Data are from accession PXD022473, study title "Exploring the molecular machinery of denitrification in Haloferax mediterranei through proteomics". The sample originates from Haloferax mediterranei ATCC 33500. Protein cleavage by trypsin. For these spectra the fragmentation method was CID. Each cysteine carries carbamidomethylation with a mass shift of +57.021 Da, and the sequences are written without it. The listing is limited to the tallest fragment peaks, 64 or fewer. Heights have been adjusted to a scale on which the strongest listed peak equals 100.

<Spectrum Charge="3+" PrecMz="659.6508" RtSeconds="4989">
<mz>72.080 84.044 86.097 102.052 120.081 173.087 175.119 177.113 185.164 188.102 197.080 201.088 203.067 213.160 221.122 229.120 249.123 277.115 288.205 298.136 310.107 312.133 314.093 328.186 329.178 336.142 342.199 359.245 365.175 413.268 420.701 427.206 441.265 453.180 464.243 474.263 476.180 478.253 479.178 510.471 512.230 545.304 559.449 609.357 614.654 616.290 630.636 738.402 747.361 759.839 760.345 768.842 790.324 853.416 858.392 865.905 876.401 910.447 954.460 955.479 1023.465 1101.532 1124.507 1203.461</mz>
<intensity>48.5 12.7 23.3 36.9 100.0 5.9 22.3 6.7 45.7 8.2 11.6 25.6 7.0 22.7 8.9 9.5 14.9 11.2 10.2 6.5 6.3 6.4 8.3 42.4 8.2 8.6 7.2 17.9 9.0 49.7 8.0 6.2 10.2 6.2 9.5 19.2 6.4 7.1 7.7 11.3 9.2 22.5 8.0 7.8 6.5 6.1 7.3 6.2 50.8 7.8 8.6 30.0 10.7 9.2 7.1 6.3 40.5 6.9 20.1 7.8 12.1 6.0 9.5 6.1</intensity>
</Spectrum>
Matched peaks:
- y_1, 175.119
- y_2, 288.205
- y_3, 359.245
- y_4, 474.263
- y_5, 545.304
- y_7, 747.361
- y_8, 876.401
- y_9, 1023.465
- y_10, 1124.507
- y_14++, 768.842
- b_2, 213.160
- b_3, 328.186
- b_4, 441.265
- b_6, 609.357
- b_7, 738.402
- b_8, 853.416
- b_9, 954.460
- b_10, 1101.532
- y_4-NH3++, 229.120
- y_7-H2O++, 365.175
- y_8-H2O, 858.392
- y_14-H2O++, 759.839
- y_14-NH3++, 760.345
- a_2, 185.164
- int(AE), 201.088
- int(SD), 203.067
- int(TF), 249.123
- int(FE), 277.115
- int(PAE), 298.136
- int(LDL), 342.199
- int(FESD), 479.178
- Imm-V, 72.080
- Imm-E-H2O, 84.044
- Imm-L/I, 86.097
- Imm-F, 120.081
Possible identities: {"VLDLPAEDTFESDADALR": "99%"}
Modified residues: none; Elemental formula: C85H133N21O33; Share of listed intensity explained: 71%; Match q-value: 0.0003; Protein: Large ribosomal subunit protein uL3 (rplC, I3R7Q9); Position in protein: 113-130; Species: Haloferax mediterranei; Measured neutral mass: 1975.931 Da